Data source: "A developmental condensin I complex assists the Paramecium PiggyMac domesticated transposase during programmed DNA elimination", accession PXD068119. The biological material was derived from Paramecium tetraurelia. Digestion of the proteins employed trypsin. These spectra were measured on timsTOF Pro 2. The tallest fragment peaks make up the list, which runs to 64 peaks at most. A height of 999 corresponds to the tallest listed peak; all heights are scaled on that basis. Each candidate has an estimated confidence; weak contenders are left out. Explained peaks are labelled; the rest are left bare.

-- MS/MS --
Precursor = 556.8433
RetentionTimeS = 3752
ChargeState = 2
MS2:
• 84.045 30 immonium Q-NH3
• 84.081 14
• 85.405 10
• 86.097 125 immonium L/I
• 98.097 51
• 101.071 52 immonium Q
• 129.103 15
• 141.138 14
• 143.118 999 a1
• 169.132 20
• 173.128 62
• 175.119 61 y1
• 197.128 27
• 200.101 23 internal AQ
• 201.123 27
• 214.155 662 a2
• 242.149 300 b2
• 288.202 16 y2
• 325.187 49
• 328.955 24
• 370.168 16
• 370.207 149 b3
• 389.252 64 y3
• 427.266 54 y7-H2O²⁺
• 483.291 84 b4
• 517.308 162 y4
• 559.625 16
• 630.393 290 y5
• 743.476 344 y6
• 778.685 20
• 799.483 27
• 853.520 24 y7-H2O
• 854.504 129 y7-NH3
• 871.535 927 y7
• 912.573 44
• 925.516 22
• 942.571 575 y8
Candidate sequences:
1) [Carbamidomethyl]-LAQLLQTLR (80%)
2) anything else (20%)
Observed mass: 1111.672 Da